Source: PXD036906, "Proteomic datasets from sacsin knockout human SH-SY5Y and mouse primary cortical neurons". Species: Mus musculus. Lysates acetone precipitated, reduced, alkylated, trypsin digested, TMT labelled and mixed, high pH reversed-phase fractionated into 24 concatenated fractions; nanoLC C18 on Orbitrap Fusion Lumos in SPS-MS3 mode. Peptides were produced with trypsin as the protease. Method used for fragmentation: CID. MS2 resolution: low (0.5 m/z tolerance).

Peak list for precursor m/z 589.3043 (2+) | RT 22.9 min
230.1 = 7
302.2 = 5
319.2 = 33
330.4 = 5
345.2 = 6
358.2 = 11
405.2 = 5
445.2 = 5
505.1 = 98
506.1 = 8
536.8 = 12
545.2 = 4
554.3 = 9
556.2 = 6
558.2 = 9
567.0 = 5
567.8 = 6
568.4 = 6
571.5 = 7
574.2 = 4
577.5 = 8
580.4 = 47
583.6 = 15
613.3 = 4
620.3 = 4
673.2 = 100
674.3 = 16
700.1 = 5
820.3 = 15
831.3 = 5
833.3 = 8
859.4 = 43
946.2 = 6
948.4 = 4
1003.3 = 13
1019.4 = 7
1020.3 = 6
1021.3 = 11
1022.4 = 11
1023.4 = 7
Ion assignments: y3 = 319.2 | y5 = 505.1 | y6 = 620.3 | y8 = 820.3 | b1 = 358.2 | b2 = 445.2 | b3 = 558.2 | b4 = 673.2 | b6 = 859.4 | b7 = 946.2 | b8 = 1003.3 | a6 = 831.3 | precursor-H2O²⁺ = 580.4 | y5 iso1 = 506.1 | b4 iso1 = 674.3
ID: (tmt)-QSLDGESGR
Chance of being right: 99%
Alternatives: nothing close
Modifications: a TMT 6/10/11-plex tag on the N-terminus; Chemical formula: C44[13C]4H81N14[15N]O19; Calculated mass: 1176.5938 Da; Mass error: +0.2 ppm; Protein: Capping protein-inhibiting regulator of actin dynamics (Cracd, Q5PR69); Residues: 809-817; Organism: Mus musculus; Measured neutral mass: 1176.594 Da; Stretches of unproven order: G5-E6